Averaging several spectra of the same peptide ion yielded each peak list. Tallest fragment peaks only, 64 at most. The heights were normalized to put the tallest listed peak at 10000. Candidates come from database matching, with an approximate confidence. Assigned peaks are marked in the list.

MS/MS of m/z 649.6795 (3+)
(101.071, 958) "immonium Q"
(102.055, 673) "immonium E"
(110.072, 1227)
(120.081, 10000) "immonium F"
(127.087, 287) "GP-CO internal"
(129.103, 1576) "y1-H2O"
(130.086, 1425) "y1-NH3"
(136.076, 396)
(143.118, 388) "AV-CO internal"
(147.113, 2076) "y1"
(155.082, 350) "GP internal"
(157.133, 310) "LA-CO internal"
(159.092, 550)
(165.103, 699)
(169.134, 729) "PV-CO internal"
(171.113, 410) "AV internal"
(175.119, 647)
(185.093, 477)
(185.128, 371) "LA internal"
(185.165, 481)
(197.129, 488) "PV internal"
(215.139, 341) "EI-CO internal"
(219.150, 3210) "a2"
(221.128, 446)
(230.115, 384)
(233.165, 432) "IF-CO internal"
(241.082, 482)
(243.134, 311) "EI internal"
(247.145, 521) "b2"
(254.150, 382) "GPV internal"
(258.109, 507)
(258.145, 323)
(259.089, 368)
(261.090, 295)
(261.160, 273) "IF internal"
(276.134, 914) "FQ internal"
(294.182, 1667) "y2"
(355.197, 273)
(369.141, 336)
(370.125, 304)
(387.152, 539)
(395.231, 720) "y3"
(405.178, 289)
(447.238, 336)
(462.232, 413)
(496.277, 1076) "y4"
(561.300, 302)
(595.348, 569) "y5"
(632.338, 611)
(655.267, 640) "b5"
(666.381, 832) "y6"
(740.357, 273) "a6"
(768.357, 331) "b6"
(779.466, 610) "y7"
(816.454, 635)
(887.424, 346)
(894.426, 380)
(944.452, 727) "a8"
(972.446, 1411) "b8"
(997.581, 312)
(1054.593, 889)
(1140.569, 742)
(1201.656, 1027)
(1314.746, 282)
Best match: VFQEEIFGPVLAVTTFK plus a sodium ion in place of a proton (+21.982 Da), site not determined 99%
Protein match: Aldehyde dehydrogenase B (aldB, P37685) | Species: Escherichia coli

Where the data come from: Sample origin: Escherichia coli. Fragmentation technique: HCD.